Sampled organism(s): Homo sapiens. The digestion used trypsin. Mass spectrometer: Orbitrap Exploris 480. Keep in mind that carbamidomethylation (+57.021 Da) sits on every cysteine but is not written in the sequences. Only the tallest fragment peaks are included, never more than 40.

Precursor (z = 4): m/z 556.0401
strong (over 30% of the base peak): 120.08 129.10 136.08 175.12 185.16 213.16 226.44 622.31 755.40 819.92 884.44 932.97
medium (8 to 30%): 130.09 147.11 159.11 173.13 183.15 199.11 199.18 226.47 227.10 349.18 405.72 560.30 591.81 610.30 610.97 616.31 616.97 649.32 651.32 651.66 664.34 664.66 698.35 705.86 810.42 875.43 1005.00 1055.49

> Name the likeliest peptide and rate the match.
* VLGSPEEVLDRTDIHTFHR [very strong]

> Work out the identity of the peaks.
175.12 -> y1, 560.30 -> y4, 349.18 -> y5²⁺, 405.72 -> y6²⁺, 591.81 -> y9²⁺, 649.32 -> y10²⁺, 705.86 -> y11²⁺, 755.40 -> y12²⁺, 819.92 -> y13²⁺, 884.44 -> y14²⁺, 932.97 -> y15²⁺, 622.31 -> y15³⁺, 651.32 -> y16³⁺, 1005.00 -> y17²⁺, 213.16 -> b2, 875.43 -> y14-H2O²⁺, 185.16 -> a2, 199.11 -> internal PE-CO, 227.10 -> internal PE, 120.08 -> imm F, 651.66 -> y16³⁺ M+1

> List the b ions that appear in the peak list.
b2.

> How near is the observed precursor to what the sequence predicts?
With a calculated m/z of 556.0395, the error comes to +1.2 ppm.

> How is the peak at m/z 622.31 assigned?
mz=622.31; ion=y15³⁺; description=the last 15 residues (PEEVLDRTDIHTFHR), charge 3+